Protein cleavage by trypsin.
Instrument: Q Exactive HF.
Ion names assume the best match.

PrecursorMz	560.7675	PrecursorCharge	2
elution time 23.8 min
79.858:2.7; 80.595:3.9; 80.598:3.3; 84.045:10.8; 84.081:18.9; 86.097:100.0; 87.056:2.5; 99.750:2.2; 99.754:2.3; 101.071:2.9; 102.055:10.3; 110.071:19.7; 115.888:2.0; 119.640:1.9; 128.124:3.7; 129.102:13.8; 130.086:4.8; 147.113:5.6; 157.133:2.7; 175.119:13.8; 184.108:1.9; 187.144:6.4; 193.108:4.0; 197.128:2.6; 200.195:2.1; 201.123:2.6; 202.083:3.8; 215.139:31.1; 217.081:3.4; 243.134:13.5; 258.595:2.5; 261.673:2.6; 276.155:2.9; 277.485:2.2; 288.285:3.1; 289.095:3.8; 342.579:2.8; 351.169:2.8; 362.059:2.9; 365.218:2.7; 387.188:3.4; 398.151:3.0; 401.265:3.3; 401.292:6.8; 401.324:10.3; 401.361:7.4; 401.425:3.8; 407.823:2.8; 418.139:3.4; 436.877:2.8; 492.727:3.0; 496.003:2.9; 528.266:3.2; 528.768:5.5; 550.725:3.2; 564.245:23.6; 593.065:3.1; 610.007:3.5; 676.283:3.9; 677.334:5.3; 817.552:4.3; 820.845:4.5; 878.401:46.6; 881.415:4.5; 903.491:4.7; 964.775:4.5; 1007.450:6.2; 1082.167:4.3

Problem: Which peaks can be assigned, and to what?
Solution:
- y1+ +K, 147.113
- y2+ +E, 276.155
- y4+ +C[Carbamidomethyl]Q, 564.245
- y5+ +I, 677.334
- y7+ +SN, 878.401
- y8+ +E, 1007.450
- b2+ +LE, 243.134
- y1-H2O+, 129.102
- y1-NH3+, 130.086
- y3-NH3+, 387.188
- a2+, 215.139
- int. SN, 202.083
- int. ES, 217.081
- int. C[Carbamidomethyl]Q, 289.095
- int. C[Carbamidomethyl]QE, 418.139
- Imm-E-H2O, 84.045
- Imm-K-NH3, 84.081
- Imm-L/I, 86.097
- Imm-N, 87.056
- Imm-Q, 101.071
- Imm-E, 102.055

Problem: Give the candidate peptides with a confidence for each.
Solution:
* LESNIC[Carbamidomethyl]QEK (0.99)

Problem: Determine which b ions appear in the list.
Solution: b2.

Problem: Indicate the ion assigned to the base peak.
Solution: Assignment for m/z 86.097: Imm-L/I, i.e. the immonium ion of leucine or isoleucine.

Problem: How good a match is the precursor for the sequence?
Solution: By calculation the m/z is 560.7688, which means an error of -2.3 ppm.

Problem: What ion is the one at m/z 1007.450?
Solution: At m/z 1007.450: y8+, corresponding to the last 8 residues (ESNICQEK), charge 1+.